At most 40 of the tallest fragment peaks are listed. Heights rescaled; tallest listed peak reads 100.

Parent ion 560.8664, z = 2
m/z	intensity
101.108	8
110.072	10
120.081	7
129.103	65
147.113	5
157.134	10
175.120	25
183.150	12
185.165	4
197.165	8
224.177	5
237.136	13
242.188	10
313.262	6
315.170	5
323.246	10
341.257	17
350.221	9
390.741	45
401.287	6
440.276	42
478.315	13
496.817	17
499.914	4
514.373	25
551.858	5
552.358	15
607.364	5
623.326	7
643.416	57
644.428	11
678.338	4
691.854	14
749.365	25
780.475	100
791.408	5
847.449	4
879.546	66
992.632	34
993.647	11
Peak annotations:
y1	175.120
y3	401.287
y4	514.373
y5	643.416
y6	780.475
y6++	390.741
y7	879.546
y7++	440.276
y8	992.632
y8++	496.817
b2	242.188
b3	341.257
b4	478.315
b5	607.364
b2-H2O	224.177
b3-H2O	323.246
a1	101.108
a3	313.262
p-H2O++	551.858
p-NH3++	552.358
int(VH)	237.136
int(LVH)	350.221
H immonium	110.072
Likeliest peptide: KLVHELIIR, probability 0.99
Calculated mass: 1119.7128 Da | Share of listed intensity explained: 73% | Bond coverage: 7 of 8 | Measured neutral mass: 1119.718 Da

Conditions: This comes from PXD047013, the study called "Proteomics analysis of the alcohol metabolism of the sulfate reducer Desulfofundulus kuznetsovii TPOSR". Taxon: Desulfofundulus sp. TPOSR. Sample conditions: strain: TPOSR (DSM 110707); genome: GCF_011393055.1; material: cells; treatment: lactate (20 mM) as electron donor; time: mid-exponential phase. The protease used was trypsin. The fragmentation method was HCD, and the measurements were made on Orbitrap Exploris 480.